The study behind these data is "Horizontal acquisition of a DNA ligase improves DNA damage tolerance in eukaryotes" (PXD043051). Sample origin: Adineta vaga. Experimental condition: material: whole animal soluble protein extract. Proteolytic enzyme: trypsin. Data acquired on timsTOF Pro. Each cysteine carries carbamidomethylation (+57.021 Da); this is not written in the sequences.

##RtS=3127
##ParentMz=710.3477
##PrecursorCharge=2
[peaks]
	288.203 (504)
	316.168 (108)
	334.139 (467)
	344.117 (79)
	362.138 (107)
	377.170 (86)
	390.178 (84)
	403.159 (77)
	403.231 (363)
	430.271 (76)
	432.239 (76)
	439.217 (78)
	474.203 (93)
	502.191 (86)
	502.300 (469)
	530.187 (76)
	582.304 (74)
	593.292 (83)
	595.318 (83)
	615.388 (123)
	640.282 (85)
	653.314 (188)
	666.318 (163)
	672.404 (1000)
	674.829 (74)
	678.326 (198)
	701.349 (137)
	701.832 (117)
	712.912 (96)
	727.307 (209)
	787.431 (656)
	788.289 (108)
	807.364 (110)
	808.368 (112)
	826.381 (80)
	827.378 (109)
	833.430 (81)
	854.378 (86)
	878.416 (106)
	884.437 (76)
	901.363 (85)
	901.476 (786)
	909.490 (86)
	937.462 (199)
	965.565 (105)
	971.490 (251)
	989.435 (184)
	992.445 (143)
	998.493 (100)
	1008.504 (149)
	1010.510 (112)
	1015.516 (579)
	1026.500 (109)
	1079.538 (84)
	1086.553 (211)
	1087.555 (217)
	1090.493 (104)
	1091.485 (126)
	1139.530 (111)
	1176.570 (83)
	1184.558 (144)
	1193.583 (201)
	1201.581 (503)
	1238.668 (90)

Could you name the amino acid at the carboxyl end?
R = arginine.

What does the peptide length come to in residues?
13 residues long.

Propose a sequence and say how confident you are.
AFDANNDGIVDLR, almost certain

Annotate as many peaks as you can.
288.203,y2
403.231,y3
502.300,y4
615.388,y5
672.404,y6
787.431,y7
901.476,y8
1015.516,y9
1086.553,y10
1201.581,y11
674.829,y12++
334.139,b3
998.493,y9-NH3
1184.558,y11-NH3
666.318,y12-NH3++
502.191,b5-NH3
788.289,b8-NH3
901.363,b9-NH3
701.832,parent-NH3++
344.117,internal-NND
1087.555,y10 isotope

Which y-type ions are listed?
y2, y3, y4, y5, y6, y7, y8, y9, y10, y11 and y12.

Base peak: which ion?
m/z 672.404 corresponds to y6, i.e. the last 6 residues (GIVDLR), charge 1+.

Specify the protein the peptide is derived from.
EF-hand domain-containing protein (EDS130_LOCUS22881, A0A813RFD2, Adineta ricciae), residues 77 to 89 (other genes whose proteins hold it: 1).

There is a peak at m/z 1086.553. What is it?
The peak at m/z 1086.553 is the ion y10, which here means the last 10 residues (ANNDGIVDLR), charge 1+.